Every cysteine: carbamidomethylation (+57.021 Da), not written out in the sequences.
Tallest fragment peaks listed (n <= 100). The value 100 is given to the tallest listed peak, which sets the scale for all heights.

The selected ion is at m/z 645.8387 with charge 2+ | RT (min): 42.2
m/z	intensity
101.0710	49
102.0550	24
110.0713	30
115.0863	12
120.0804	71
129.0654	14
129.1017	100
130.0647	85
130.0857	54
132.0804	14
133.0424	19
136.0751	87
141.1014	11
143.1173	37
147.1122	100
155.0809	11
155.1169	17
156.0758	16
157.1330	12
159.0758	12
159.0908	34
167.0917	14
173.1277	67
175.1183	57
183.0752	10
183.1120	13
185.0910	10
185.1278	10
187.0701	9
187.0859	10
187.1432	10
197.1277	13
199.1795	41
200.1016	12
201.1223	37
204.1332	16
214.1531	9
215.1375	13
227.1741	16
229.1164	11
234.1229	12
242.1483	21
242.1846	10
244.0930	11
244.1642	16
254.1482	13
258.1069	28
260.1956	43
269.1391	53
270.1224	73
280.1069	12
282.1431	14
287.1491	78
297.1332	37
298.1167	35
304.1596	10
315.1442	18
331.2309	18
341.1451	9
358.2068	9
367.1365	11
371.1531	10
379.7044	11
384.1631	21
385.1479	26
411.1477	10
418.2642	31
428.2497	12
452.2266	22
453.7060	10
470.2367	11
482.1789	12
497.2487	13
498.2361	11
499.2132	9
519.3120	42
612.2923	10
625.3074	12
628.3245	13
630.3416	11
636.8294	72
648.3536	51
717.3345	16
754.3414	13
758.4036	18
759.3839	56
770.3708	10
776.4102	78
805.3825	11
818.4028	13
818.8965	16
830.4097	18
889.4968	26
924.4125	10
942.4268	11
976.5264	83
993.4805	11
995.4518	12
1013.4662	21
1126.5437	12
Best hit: QWSIQETSALK
Confidence in the match: very high, 99%
Mods: none | Elemental formula: C57H91N15O19 | Calculated monoisotopic mass: 1289.6616 Da | Explained intensity: 55% | Bonds covered: 9 of 10 | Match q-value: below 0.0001 | Observed mass: 1289.663 Da
Annotated peaks:
a1	101.0710
imm E	102.0550
y1-H2O	129.1017
y1-NH3	130.0857
y1	147.1122
internal AL-CO	157.1330
internal SA	159.0758
imm W	159.0908
internal SI-CO	173.1277
internal SI-H2O	183.1120
internal AL	185.1278
internal SI	201.1223
internal IQ-CO	214.1531
internal IQ	242.1483
y2-H2O	242.1846
internal QE	258.1069
y2	260.1956
a2	287.1491
b2-H2O	297.1332
b2-NH3	298.1167
b2	315.1442
y3	331.2309
y7-H2O++	379.7044
b3-H2O	384.1631
b3-NH3	385.1479
y4	418.2642
b4-H2O	497.2487
b4-NH3	498.2361
y5	519.3120
b5-H2O	625.3074
y6-H2O	630.3416
p-H2O++	636.8294
y6	648.3536
b6-H2O	754.3414
y7-H2O	758.4036
y7-NH3	759.3839
y7	776.4102
y8	889.4968
b8-H2O	942.4268
y9	976.5264
b9-H2O	1013.4662
b10-H2O	1126.5437

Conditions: The sample under study is from Phaeodactylum tricornutum. Conditions of this sample: material: cells. Digestion was done with trypsin. Instrument | Q Exactive Plus.